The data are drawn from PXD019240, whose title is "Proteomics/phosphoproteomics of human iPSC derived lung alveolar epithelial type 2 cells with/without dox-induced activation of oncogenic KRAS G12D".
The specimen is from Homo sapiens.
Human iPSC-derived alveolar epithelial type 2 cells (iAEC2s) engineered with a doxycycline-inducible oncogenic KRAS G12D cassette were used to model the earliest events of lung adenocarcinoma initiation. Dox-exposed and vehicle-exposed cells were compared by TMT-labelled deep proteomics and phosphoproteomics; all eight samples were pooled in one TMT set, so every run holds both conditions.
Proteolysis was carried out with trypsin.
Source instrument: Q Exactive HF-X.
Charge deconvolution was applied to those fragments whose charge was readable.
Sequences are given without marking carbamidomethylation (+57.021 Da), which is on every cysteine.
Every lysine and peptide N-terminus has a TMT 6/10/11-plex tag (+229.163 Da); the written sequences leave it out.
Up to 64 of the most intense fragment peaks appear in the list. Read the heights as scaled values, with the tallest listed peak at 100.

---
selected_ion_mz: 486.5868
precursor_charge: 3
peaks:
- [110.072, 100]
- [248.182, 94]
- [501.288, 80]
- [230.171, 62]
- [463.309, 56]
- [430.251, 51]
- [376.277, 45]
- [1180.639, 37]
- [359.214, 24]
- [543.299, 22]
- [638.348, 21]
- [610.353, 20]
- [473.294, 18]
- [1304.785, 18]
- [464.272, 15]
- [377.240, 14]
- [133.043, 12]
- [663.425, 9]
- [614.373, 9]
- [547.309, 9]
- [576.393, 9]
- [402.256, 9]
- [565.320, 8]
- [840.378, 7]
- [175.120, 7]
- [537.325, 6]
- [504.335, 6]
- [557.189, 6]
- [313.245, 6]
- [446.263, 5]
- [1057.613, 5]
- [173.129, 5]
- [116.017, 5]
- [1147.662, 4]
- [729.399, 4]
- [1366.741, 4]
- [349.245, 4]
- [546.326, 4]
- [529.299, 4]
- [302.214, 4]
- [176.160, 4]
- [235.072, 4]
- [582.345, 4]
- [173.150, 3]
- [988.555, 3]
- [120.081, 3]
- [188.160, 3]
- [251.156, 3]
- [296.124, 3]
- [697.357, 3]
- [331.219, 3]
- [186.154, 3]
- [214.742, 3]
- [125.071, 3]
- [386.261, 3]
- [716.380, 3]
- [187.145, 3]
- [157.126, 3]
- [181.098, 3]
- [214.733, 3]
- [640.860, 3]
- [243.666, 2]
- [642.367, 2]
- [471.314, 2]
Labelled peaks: 376.277 y1 +K, 504.335 y2 +Q, 377.240 b1 +F, 464.272 b2 +S, 565.320 b3 +T, 840.378 b5 +CD, 716.380 y4-NH3, 446.263 b2-H2O, 547.309 b3-H2O, 349.245 a1, 537.325 a3, 120.081 imm. F, 133.043 imm. C(cam), 230.171 cleaved tag
Best hit: FSTCDNQK
P(correct): 90%
Calculated monoisotopic mass: 1456.7386 Da; Error: -0.0 ppm; Share of listed intensity explained: 22%; Backbone bonds with an ion: 6 of 7; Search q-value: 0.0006; Protein: TGF-beta receptor type-2 (TGFBR2, P37173); Observed mass: 1456.739 Da